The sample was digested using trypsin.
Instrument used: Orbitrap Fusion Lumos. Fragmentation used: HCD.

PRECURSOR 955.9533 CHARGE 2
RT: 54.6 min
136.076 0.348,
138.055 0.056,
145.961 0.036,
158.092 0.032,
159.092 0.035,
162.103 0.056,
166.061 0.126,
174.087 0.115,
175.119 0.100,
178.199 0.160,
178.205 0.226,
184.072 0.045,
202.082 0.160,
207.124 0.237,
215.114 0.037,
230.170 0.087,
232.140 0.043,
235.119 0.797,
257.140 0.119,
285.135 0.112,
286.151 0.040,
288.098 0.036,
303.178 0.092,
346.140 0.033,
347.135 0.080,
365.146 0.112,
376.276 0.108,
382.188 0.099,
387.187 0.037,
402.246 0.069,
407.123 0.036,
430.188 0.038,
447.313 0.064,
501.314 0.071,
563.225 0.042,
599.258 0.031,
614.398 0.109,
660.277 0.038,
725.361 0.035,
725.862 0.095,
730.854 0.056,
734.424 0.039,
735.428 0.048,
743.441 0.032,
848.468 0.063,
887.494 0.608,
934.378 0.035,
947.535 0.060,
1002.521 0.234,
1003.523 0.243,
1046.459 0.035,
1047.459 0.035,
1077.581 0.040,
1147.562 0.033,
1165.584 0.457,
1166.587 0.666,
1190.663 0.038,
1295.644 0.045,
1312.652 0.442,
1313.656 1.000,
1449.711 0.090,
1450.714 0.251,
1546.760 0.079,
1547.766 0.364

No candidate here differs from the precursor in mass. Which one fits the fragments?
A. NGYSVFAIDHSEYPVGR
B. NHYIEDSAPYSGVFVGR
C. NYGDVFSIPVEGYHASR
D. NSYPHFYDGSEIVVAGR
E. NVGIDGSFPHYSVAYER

Choose D, NSYPHFYDGSEIVVAGR. In terms of matched b and y ions, the counts are 2 for A, 2 for B, 1 for C, 17 for D and 1 for E.

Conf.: near certain
Ions assigned: 136.076 = imm Y, 158.092 = y1-NH3, 174.087 = a2, 175.119 = y1, 184.072 = b2-H2O, 202.082 = b2, 215.114 = y2-NH3, 232.140 = y2, 286.151 = y3-NH3, 303.178 = y3, 347.135 = b3-H2O, 365.146 = b3, 382.188 = int. PHF, 387.187 = int. GSEI, 402.246 = y4, 501.314 = y5, 563.225 = int. HFYD, 599.258 = b5, 614.398 = y6, 660.277 = int. PHFYD, 725.361 = y13²⁺, 743.441 = y7, 887.494 = y9, 1002.521 = y10, 1003.523 = y10 iso1, 1165.584 = y11, 1312.652 = y12, 1449.711 = y13, 1546.760 = y14